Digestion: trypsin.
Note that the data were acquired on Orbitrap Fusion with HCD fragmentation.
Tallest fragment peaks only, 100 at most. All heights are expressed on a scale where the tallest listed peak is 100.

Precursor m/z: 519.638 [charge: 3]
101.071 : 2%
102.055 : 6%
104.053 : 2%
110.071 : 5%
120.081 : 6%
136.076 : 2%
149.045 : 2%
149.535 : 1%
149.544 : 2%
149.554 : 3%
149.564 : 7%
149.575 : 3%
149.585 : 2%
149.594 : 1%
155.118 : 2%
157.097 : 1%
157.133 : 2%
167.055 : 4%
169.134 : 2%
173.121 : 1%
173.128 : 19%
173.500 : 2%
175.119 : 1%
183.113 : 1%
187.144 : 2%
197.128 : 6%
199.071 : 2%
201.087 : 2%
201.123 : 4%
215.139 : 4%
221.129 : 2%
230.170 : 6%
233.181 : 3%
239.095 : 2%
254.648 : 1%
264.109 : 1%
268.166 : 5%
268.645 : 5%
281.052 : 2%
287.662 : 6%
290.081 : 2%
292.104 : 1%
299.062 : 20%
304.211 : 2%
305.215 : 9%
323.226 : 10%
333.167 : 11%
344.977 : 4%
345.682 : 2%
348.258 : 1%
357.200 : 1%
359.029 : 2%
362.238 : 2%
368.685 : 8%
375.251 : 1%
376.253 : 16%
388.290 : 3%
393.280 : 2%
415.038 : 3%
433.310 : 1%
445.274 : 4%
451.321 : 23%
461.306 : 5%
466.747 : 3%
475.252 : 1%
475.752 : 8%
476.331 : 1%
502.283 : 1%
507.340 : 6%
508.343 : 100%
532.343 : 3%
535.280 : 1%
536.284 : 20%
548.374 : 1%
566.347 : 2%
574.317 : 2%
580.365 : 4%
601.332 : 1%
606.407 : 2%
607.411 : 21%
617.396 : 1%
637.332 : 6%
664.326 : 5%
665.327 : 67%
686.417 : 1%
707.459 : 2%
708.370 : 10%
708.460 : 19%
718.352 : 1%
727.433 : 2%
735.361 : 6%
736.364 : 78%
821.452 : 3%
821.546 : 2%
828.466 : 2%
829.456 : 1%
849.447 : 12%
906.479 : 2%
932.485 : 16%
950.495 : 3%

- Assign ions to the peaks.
  102.055 [imm. E], 157.097 [int VG], 173.128 [int TV-CO], 183.113 [int TV-H2O], 187.144 [int IT-CO], 197.128 [int IT-H2O], 201.087 [int EA], 201.123 [int TV], 215.139 [int IT], 290.081 [int C(+57.02)E], 304.211 [y3++], 305.215 [whole tag], 348.258 [a1], 376.253 [b1], 433.310 [y1-H2O], 451.321 [y1], 508.343 [y2], 536.284 [b2], 607.411 [y3], 637.332 [a3], 665.327 [b3], 708.370 [a4], 708.460 [y4], 718.352 [b4-H2O], 736.364 [b4], 821.452 [a5], 821.546 [y5], 849.447 [b5], 932.485 [b6-H2O], 950.495 [b6]

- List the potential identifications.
  (+304.21)-AC(+57.02)EAITVGK(+304.21) (prob. 99%)

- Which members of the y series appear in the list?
  y1, y2, y3, y4 and y5.

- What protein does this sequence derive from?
  Guanine nucleotide-binding protein-like 1 (Gnl1, P36916), residues 293 to 301.